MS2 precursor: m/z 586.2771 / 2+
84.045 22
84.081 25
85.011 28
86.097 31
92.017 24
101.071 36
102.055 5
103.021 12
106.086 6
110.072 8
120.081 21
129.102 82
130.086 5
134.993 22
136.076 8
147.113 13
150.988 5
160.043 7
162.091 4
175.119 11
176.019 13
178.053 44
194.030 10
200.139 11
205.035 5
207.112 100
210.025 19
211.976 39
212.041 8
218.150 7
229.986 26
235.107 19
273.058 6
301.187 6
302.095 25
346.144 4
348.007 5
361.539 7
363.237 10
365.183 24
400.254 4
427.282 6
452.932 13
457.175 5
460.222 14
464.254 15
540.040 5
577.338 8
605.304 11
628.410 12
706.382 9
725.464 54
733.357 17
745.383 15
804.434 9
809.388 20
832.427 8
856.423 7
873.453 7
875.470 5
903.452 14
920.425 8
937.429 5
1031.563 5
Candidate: SFQCELVM[Oxidation]AK [confident, 99%]
Matched intensity: 49%
Protein's organism: Arabidopsis thaliana
Precursor neutral mass: 1170.540 Da
Order taken from the database: S1-F2
Annotation:
84.045 22 imm(E-H2O)
84.081 25 imm(K-NH3)
85.011 28 ?
86.097 31 imm(L/I)
92.017 24 ?
101.071 36 imm(Q)
102.055 5 imm(E)
103.021 12 ?
106.086 6 ?
110.072 8 ?
120.081 21 imm(F)
129.102 82 y1-H2O
130.086 5 y1-NH3
134.993 22 ?
136.076 8 ?
147.113 13 y1
150.988 5 ?
160.043 7 ?
162.091 4 ?
175.119 11 ?
176.019 13 ?
178.053 44 ?
194.030 10 ?
200.139 11 y2-H2O
205.035 5 ?
207.112 100 a2
210.025 19 ?
211.976 39 ?
212.041 8 ?
218.150 7 y2
229.986 26 ?
235.107 19 b2
273.058 6 ?
301.187 6 y3-CH4SO
302.095 25 ?
346.144 4 b3-NH3
348.007 5 ?
361.539 7 ?
363.237 10 ?
365.183 24 y3
400.254 4 y4-CH4SO
427.282 6 ?
452.932 13 ?
457.175 5 ?
460.222 14 y8-H2O²⁺
464.254 15 y4
540.040 5 ?
577.338 8 y5
605.304 11 ?
628.410 12 ?
706.382 9 y6
725.464 54 ?
733.357 17 ?
745.383 15 y7-CH4SO
804.434 9 ?
809.388 20 y7
832.427 8 ?
856.423 7 ?
873.453 7 y8-CH4SO
875.470 5 ?
903.452 14 ?
920.425 8 y8-NH3
937.429 5 ?
1031.563 5 ?

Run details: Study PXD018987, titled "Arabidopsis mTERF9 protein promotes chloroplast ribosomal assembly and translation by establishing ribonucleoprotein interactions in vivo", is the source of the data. The sample was sourced from Arabidopsis thaliana. Spectra from Q Exactive.